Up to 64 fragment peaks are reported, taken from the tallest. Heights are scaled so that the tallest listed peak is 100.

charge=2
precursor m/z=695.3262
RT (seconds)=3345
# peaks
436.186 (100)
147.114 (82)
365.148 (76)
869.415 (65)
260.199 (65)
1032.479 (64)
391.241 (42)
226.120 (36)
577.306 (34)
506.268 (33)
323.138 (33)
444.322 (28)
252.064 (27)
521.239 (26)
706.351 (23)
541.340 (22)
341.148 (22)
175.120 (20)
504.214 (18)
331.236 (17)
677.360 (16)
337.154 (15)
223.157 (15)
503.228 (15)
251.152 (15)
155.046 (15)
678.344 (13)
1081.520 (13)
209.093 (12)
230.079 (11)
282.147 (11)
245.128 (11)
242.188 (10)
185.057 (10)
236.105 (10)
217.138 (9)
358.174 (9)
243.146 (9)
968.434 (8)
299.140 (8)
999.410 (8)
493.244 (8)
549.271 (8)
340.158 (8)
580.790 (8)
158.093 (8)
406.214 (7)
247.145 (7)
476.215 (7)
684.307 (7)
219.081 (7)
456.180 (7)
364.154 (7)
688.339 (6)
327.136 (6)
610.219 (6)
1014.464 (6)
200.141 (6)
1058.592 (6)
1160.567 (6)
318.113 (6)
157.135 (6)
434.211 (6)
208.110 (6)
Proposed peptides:
1. DNKYYEAN[+0.9840]MIK, 0.99
Formula: C61H92N14O21S; Monoisotopic mass: 1388.6282 Da; Error: +6.9 ppm; Share of listed intensity explained: 50%; Backbone bonds with an ion: 9 of 10; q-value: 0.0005; Precursor neutral mass: 1388.638 Da; Stretches of unproven order: D1-N2
Marked peaks: y1 147.114; b2 230.079; y2-H2O 242.188; NK internal 243.146; y2 260.199; YY-CO internal 299.140; AN[+0.9840]M internal 318.113; YY internal 327.136; b3-NH3 341.148; b3 358.174; YEA internal 364.154; y3 391.241; NKY internal 406.214; YYE internal 456.180; a4 493.244; b4-H2O 503.228; b4-NH3 504.214; y4 506.268; b4 521.239; y5 577.306; y9²⁺ 580.790; b5 684.307; y6-H2O 688.339; y6 706.351; y7 869.415; b8 999.410; y8-H2O 1014.464; y8 1032.479; y9 1160.567

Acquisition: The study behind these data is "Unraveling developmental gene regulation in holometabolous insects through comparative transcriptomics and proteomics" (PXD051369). Sample species: Bombyx mori. Proteolysis was carried out with trypsin. Note that the data were acquired on Orbitrap Exploris 480 with HCD fragmentation.